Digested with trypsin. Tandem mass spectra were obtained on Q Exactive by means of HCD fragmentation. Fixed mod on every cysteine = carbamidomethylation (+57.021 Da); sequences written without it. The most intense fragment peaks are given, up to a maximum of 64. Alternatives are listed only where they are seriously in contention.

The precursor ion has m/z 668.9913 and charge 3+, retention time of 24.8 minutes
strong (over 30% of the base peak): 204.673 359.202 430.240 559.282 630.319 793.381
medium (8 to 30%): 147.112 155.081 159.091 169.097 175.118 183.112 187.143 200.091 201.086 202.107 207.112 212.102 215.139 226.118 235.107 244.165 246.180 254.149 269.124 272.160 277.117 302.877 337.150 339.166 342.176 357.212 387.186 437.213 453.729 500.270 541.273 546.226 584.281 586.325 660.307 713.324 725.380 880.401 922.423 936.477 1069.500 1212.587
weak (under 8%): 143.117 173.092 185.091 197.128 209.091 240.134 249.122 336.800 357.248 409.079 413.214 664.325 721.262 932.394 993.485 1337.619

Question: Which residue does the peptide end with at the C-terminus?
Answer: Arginine, symbol R.

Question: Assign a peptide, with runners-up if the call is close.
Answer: ITGLDPAGPNFEYAEAPSR (confidence 0.99)

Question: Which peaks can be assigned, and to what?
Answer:
175.12  y1
359.20  y3
430.24  y4
559.28  y5
630.32  y6
793.38  y7
922.42  y8
1069.50  y9
1337.62  y12
215.14  b2
272.16  b3
500.27  b5
725.38  b8
936.48  b10
1212.59  b12
342.18  y3-NH3
413.21  y4-NH3
207.11  y4-NH3^2+
541.27  y5-H2O
660.31  y12-H2O^2+
197.13  b2-H2O
254.15  b3-H2O
187.14  a2
244.17  a3
155.08  internal GP
169.10  internal PA
173.09  internal AE-CO
185.09  internal PS
201.09  internal AE
212.10  internal PN
226.12  internal PAG
235.11  internal YA
249.12  internal FE-CO
269.12  internal GPN
277.12  internal FE
387.19  internal TGLD
437.21  internal PAGPN
584.28  internal PAGPNF

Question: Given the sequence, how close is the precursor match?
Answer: The m/z should be 668.9936 in theory, so the error is -3.4 ppm.

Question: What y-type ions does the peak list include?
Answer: y1, y3, y4, y5, y6, y7, y8, y9 and y12.